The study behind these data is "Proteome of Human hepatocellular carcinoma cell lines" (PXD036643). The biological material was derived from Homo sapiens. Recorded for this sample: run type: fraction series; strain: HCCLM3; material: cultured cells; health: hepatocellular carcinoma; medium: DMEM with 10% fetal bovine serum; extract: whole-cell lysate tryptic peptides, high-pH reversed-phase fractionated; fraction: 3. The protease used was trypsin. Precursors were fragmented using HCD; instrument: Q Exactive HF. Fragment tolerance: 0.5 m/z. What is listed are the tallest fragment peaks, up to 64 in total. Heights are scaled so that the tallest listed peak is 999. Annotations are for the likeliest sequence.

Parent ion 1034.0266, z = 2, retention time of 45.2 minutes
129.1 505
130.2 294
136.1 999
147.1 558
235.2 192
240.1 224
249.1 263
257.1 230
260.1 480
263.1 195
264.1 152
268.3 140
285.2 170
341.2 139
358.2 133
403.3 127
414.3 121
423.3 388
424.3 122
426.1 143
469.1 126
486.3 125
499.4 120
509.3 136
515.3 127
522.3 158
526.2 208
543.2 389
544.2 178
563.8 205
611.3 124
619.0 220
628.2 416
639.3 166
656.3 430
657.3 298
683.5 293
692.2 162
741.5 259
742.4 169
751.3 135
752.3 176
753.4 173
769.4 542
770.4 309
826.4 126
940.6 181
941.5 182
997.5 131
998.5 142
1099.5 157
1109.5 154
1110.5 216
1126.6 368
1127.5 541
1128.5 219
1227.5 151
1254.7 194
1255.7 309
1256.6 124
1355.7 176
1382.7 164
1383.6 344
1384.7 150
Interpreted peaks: 147.1: y1 +K, 260.1: y2 +L, 423.3: y3 +Y, 522.3: y4 +V, 941.5: y7 +QQY, 1127.5: y9 +GE, 285.2: b2 +QR, 414.3: b3 +E, 543.2: b4 +E, 656.3: b5 +I, 769.4: b6 +I, 826.4: b7 +G, 940.6: b8 +N, 997.5: b9 +G, 499.4: b9(2+), 1126.6: b10 +E, 1254.7: b11 +Q, 1382.7: b12 +Q, 129.1: y1-H2O, 1110.5: y9-NH3, 526.2: b4-NH3, 639.3: b5-NH3, 751.3: b6-H2O, 752.3: b6-NH3, 257.1: a2, 515.3: a4, 741.5: a6, 1109.5: b10-NH3 or y9-H2O, 136.1: Imm-Y, 424.3: y3 13C, 544.2: b4 13C, 770.4: b6 13C, 1128.5: y9 13C
Suggested sequence: QREEIIGNGEQQYVYLK
Assignment confidence: confident
Runners-up: none
PTMs: none
Formula: C91H143N25O30
Theoretical neutral mass: 2066.0433 Da
Backbone bonds with an ion: 15 of 16
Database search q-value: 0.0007
Termini: one end was not made by the enzyme
Residues the ladder does not order: Q1-R2